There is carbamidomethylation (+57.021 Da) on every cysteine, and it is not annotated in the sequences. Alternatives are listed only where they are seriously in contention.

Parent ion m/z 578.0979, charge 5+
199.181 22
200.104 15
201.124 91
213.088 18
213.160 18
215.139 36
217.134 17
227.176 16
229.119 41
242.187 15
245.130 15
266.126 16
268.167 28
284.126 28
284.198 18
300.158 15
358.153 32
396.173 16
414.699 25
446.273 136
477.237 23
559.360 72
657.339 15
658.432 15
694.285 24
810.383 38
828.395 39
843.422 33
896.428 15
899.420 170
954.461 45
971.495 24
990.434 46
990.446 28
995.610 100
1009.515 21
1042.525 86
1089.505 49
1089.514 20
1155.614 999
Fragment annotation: 446.273: y(4); 559.360: y(5); 658.432: y(6); 694.285: b(6); 396.173: b(7) 2+; 990.434: b(9); 1089.505: b(10)
Best match: TPHNDEPAQVVLSAQSPADAEAVLGTLR, probability 90%
Modifications: none; Chemical formula: C123H200N36O44; Monoisotopic mass: 2885.4519 Da; Error: +0.4 ppm; Intensity explained: 14%; Bonds covered: 7 of 27; Protein: Uncharacterized protein (SRIMR7_36850, A0ABY3ZC72); Residues: 4-31; Taxon: Streptomyces rimosus; Neutral mass: 2885.453 Da; Order not shown by the fragments: T1-E6, A8-Q9, V11-A22, G25-R28

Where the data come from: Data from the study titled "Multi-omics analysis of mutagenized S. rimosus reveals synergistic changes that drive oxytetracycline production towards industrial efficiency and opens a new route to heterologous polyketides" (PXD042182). Species of origin: Streptomyces rimosus subsp. rimosus. Recorded for this sample: material: cells. Proteins were subjected to digestion with trypsin. Spectrometer: Q Exactive HF. Charge deconvolution was applied to those fragments whose charge was readable.